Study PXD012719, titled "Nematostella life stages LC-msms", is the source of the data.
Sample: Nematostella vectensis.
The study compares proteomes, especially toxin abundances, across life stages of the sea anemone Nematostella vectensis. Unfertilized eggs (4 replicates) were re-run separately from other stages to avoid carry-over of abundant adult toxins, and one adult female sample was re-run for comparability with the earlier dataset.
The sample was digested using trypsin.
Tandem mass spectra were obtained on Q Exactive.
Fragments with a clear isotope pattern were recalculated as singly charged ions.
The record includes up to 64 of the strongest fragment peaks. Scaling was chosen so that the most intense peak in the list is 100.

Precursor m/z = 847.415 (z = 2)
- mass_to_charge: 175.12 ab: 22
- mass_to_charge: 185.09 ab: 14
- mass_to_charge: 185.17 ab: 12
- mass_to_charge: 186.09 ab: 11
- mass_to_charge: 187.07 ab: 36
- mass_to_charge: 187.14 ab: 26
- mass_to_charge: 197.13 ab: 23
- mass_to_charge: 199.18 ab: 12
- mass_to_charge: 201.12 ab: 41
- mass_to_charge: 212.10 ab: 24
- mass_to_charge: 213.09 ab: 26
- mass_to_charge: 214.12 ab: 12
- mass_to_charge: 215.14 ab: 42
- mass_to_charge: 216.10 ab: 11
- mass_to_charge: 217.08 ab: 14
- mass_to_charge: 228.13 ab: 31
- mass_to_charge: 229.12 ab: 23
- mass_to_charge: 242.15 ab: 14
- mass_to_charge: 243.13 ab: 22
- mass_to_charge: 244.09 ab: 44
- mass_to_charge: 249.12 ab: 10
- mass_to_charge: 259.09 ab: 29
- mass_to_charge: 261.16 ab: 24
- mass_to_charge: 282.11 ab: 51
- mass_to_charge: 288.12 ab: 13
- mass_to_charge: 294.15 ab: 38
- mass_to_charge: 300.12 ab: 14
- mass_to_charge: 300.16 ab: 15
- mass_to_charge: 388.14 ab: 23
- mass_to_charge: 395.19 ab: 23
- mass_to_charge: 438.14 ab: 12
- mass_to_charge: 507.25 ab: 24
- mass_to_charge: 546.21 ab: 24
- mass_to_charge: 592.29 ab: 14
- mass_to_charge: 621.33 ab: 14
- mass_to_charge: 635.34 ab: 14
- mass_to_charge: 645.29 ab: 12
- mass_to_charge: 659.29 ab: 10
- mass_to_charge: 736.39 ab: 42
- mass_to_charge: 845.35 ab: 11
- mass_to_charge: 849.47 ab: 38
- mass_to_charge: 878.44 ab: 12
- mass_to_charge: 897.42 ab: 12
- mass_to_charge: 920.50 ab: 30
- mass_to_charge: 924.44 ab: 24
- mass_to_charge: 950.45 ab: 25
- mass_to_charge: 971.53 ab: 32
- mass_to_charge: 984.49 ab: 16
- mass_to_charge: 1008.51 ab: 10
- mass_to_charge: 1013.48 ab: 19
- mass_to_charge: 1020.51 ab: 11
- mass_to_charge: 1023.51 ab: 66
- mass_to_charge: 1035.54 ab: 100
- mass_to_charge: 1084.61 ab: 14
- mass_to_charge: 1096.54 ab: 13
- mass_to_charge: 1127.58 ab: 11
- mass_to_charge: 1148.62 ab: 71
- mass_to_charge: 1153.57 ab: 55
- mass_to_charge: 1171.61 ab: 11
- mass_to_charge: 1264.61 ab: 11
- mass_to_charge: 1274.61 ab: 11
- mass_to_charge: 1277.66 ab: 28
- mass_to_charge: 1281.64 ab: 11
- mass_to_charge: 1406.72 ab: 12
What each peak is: 288.12 [b3], 294.15 [y2], 300.16 [internal LDA], 388.14 [internal EEE], 546.21 [b5], 635.34 [y5], 659.29 [b6], 736.39 [y6], 845.35 [b8], 849.47 [y7], 920.50 [y8], 1035.54 [y9], 1148.62 [y10], 1277.66 [y11]
Peptide candidates:
#1 SAEEELDALTDLLM[+15.9949]K (0.99)
Mods: oxidation on M14
Chemical formula: C71H120N16O29S
Monoisotopic mass: 1692.8128 Da
Matched intensity: 30%
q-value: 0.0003
Protein's organism: Nematostella vectensis
Stretches of unproven order: S1-E3, D11-L13, M14-K15